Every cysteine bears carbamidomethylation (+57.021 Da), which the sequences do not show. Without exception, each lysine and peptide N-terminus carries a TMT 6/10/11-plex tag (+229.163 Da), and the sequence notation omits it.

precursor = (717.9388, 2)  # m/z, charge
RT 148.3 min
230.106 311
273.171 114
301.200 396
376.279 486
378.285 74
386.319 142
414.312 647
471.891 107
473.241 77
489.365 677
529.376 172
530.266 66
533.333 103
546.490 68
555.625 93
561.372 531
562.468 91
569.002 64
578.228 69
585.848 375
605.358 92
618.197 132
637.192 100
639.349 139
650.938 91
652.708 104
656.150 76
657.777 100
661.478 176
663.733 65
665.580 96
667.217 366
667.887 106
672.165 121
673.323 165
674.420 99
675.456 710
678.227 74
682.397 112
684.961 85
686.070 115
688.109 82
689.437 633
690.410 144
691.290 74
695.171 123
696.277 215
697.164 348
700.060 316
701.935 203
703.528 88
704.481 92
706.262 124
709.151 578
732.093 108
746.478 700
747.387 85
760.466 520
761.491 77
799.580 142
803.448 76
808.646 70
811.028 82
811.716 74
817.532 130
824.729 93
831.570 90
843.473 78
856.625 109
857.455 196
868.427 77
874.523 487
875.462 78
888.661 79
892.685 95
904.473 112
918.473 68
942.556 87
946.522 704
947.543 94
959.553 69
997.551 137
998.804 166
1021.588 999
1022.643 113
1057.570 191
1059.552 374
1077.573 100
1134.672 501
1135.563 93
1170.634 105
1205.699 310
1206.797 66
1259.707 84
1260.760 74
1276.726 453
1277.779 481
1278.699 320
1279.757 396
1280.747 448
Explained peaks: y1 +K (376.279), y2 +L (489.365), y4 +GE (675.456), y5 +A (746.478), y6 +Q (874.523), y7 +F (1021.588), y8 +L (1134.672), b1 +A (301.200), b3 +LF (561.372), b4 +Q (689.437), b5 +A (760.466), b7 +GE (946.522)
Peptide candidates:
  ALFQAGELK (0.99)
Calculated monoisotopic mass: 1433.8648 Da | Mass error: -1.2 ppm | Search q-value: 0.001 | From protein: Annexin A5 (Anxa5, P48036) | Position in protein: 176-184 | Species: Mus musculus | Precursor neutral mass: 1433.863 Da | Residues the ladder does not order: G6-E7

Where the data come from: The sample material stems from Mus musculus. Digestion of the proteins employed trypsin. Fragment spectra were generated by CID and measured on Orbitrap Fusion Lumos.